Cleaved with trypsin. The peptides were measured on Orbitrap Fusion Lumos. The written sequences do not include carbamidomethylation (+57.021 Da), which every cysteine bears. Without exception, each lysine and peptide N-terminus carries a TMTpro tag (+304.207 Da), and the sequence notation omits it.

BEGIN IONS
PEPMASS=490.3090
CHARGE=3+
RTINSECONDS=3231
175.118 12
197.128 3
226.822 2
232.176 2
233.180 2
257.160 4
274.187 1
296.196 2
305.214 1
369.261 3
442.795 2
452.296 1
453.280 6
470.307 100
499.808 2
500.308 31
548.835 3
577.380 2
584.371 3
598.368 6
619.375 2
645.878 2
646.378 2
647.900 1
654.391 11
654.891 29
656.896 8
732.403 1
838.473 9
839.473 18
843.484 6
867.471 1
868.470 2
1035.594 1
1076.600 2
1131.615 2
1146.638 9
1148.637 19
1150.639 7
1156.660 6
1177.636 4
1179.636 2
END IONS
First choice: KFDPVVR
Confidence: 99%
Elemental formula: C56[13C]14H115N13[15N]4O16
Precursor mass error: -0.5 ppm
Matched intensity: 54%
Backbone bonds with an ion: 6 of 6
Residues whose order the peaks leave open: none
Fragment matches: y1 at 175.118, y2 at 274.187, y4 at 470.307, y6 at 732.403, b1^2 at 369.261, b2^2 at 442.795, b3^2 at 500.308, b4^2 at 548.835, b5^2 at 598.368, b6^2 at 647.900, y2-NH3 at 257.160, y4-H2O at 452.296, y4-NH3 at 453.280, int(PV) at 197.128, int(PVV) at 296.196, whole tag at 305.214